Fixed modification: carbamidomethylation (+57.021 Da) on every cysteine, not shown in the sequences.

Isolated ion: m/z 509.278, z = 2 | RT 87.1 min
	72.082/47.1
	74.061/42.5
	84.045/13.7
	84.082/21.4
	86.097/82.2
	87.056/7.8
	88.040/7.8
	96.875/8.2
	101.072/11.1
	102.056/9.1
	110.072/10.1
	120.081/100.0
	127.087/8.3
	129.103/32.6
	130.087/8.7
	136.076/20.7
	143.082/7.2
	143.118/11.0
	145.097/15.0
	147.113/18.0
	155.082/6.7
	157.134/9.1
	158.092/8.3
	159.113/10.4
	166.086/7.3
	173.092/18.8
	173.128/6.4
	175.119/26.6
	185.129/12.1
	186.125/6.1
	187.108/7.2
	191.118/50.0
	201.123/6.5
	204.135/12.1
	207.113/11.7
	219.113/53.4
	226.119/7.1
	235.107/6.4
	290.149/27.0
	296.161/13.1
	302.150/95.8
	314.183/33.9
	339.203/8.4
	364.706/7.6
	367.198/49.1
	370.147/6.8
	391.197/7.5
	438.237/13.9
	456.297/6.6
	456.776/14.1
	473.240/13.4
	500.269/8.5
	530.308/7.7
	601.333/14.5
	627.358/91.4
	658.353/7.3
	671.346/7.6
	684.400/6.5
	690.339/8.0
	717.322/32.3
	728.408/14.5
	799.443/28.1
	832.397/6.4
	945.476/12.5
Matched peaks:
- 175.119: y1 +R
- 456.297: y4 +LAP
- 684.400: y6 +EV
- 187.108: b2 +SV
- 158.092: y1-NH3
- 159.113: a2
- 500.269: parent-H2O++
- 72.082: imm(V)
- 84.045: imm(E-H2O)
- 86.097: imm(L/I)
- 102.056: imm(E)
Ranking:
1. SVM[+15.9949]EVLAPR - 0.50
2. ARLDTNAAGK as its M+1 isotope - 0.10
3. something unlisted - 0.40
Observed mass: 1016.541 Da

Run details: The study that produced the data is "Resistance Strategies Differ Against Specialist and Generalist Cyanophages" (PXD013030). Experimental condition: organism: Synechococcus; treatment: cyanophage infection. Proteins were proteolysed with trypsin. Setup: Q Exactive, HCD.